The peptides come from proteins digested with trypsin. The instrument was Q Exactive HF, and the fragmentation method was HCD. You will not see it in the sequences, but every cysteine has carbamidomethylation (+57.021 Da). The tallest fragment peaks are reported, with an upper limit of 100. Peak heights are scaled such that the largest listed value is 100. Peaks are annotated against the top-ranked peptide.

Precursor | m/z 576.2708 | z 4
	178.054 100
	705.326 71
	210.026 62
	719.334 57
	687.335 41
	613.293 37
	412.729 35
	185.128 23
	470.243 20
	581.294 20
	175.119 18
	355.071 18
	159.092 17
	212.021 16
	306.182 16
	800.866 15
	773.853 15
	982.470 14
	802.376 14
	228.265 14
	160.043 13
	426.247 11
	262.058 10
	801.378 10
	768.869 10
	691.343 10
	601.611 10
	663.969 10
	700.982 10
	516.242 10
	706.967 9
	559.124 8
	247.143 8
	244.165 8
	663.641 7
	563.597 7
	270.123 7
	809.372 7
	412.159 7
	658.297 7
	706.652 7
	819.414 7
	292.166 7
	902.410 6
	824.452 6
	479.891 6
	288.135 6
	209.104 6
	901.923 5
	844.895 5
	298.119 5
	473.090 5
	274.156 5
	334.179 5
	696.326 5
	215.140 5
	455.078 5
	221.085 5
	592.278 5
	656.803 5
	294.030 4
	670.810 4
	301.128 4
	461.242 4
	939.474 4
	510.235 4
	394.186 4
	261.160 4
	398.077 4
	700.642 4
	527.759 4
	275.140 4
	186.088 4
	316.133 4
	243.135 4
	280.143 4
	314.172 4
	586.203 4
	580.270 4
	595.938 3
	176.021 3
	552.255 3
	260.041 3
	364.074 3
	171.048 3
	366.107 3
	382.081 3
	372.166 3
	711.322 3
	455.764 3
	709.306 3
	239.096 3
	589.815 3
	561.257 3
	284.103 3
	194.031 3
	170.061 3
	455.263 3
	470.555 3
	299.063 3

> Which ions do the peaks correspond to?
175.119 [y1], 426.247 [y4], 824.452 [y8], 412.729 [y8++], 939.474 [y9], 470.243 [y9++], 527.759 [y10++], 592.278 [y11++], 656.803 [y12++], 705.326 [y13++], 470.555 [y13+++], 773.853 [y14++], 516.242 [y14+++], 809.372 [y15++], 844.895 [y16++], 563.597 [y16+++], 901.923 [y17++], 601.611 [y17+++], 663.641 [y18+++], 706.652 [y19+++], 185.128 [b2], 314.172 [b3], 461.242 [y9-H2O++], 696.326 [y13-H2O++], 800.866 [y15-NH3++], 280.143 [internal AAH], 372.166 [internal WNA], 394.186 [internal NAAH], 586.203 [internal PEEDD], 159.092 [imm(W)]

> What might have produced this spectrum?
* ALEWNAAHPEEDDGGQRPPGR [0.99]

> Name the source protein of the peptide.
Endocuticle structural glycoprotein SgAbd-1-like (LOC112464285, A0A6J1QYK9, Temnothorax curvispinosus), residues 121 to 141 (not unique: other genes encoding it, 1).

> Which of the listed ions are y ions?
y1, y4, y8, y9, y10, y11, y12, y13, y14, y15, y16, y17, y18 and y19.

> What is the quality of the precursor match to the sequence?
From the calculated m/z, 576.2703, an error of +0.8 ppm follows.